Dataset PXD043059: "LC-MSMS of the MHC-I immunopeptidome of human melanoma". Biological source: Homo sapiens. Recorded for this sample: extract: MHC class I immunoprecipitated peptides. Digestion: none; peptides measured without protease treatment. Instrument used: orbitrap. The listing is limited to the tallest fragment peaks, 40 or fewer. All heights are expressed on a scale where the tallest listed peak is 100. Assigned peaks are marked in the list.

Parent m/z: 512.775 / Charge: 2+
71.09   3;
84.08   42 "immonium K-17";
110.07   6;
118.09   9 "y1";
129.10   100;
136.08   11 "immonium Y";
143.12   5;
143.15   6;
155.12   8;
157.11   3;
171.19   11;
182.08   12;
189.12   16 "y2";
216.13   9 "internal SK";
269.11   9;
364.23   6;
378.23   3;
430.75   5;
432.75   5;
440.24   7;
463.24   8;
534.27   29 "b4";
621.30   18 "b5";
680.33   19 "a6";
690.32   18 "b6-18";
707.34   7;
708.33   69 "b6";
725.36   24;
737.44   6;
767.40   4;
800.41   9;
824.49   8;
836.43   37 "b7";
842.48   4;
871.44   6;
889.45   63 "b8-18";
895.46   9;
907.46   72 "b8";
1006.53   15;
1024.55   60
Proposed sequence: RYVDSSKAV
Probability correct: 99%
PTMs: none | Matched intensity: 54% | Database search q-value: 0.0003 | Observed mass: 1023.535 Da | Order not fixed by the main ion series: R1-D4